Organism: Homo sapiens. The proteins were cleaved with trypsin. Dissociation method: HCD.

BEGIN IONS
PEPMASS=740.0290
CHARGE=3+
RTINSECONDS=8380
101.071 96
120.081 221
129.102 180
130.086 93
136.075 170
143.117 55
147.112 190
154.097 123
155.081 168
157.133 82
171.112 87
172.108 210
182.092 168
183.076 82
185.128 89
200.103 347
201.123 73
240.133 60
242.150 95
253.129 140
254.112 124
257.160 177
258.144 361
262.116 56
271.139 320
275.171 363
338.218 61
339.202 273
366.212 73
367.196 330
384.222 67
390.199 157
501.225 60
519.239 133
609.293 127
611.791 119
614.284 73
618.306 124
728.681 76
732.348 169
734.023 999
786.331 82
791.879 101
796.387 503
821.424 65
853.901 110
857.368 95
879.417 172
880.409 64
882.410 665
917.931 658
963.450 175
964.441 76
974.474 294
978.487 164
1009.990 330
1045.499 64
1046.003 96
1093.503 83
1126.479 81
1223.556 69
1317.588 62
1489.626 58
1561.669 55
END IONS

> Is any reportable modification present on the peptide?
Yes, the peptide carries deamidation on N7.

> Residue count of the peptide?
The peptide has 20 residues.

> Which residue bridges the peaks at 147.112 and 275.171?
A difference of 128.059 is observed; it matches glutamine (Q), residue mass 128.059.

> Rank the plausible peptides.
1. QAALAGN[Deamidated]DRNIDVFNVEDQK (highly likely, 95%)

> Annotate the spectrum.
101.071 a1, 120.081 immonium F, 129.102 y1-H2O, 130.086 y1-NH3, 147.112 y1, 157.133 internal-AL-CO, 172.108 a2, 182.092 b2-H2O, 183.076 b2-NH3, 185.128 internal-AL, 200.103 b2, 242.150 internal-LAG, 253.129 b3-H2O, 254.112 b3-NH3, 257.160 y2-H2O, 258.144 y2-NH3, 262.116 internal-FN, 271.139 b3, 275.171 y2, 366.212 b4-H2O, 367.196 b4-NH3, 384.222 b4, 390.199 y3, 501.225 y4-H2O, 519.239 y4, 609.293 b7-H2O, 611.791 b12-H2O 2+, 618.306 y5, 732.348 y6, 734.023 precursor-H2O 3+, 791.879 b15-H2O 2+, 796.387 y13 2+, 853.901 y14 2+, 879.417 y7, 882.410 y15 2+, 917.931 y16 2+, 963.450 b18-H2O 2+, 974.474 y17 2+, 978.487 y8, 1009.990 y18 2+, 1045.499 y19 2+, 1046.003 y19 2+ M+1, 1093.503 y9, 1223.556 b12-NH3